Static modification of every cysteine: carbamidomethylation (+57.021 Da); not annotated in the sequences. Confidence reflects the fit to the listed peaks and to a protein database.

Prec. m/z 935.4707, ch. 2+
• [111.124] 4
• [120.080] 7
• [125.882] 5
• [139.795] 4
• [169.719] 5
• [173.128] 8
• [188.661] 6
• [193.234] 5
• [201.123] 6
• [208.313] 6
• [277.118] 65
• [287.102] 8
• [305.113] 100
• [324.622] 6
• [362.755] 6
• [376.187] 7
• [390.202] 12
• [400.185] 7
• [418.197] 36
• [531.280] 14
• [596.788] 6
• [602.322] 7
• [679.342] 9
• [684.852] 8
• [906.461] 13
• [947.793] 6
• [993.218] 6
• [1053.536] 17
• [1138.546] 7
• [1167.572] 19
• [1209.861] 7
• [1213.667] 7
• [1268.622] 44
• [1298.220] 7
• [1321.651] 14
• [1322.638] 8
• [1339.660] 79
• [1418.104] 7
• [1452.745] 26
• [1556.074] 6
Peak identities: y6 (679.342), y8 (906.461), y9 (1053.536), y10 (1167.572), y11 (1268.622), y12 (1339.660), y13 (1452.745), b2 (305.113), b3 (418.197), b4 (531.280), b5 (602.322), y12-H2O (1321.651), y12-NH3 (1322.638), b2-H2O (287.102), b3-H2O (400.185), a2 (277.118), a3 (390.202), imm(F) (120.080)
Likeliest peptide: [+42.0106]-DFLIATNFNLNTTSTR (80%)
Observed mass: 1868.927 Da

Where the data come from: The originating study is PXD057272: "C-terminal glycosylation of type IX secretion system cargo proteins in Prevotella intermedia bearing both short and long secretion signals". The sample was obtained from Prevotella intermedia ATCC 25611 = DSM 20706. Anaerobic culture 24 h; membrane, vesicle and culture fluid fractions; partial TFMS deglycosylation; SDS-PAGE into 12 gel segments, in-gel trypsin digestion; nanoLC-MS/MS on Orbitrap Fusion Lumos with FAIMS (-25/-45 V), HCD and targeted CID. The proteins underwent trypsin digestion. Instrument of acquisition: Orbitrap Fusion Lumos.